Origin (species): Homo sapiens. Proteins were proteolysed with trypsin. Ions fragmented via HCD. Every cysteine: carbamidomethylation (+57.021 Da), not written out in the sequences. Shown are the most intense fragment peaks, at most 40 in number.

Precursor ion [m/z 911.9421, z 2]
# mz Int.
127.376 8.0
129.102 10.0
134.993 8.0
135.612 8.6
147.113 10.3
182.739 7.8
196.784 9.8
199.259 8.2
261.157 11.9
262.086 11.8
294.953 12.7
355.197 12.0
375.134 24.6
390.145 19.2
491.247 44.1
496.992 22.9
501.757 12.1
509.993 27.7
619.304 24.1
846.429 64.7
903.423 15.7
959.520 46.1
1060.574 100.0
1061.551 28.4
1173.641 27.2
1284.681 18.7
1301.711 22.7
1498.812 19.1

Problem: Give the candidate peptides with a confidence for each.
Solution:
  MENM(ox)QLTLNLQTENK (prob. 0.98)

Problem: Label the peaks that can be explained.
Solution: 147.113 y1 | 261.157 y2 | 491.247 y4 | 619.304 y5 | 846.429 y7 | 959.520 y8 | 1060.574 y9 | 1173.641 y10 | 1301.711 y11 | 375.134 b3 | 129.102 y1-H2O | 1284.681 y11-NH3 | 903.423 precursor-NH3++ | 262.086 int(NM(ox)) | 390.145 int(NM(ox)Q)

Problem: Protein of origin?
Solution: NEDD4-like E3 ubiquitin-protein ligase WWP2 (WWP2, O00308), residues 114 to 128.

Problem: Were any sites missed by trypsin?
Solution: None were missed.

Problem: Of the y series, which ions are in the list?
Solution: y1, y2, y4, y5, y7, y8, y9, y10 and y11.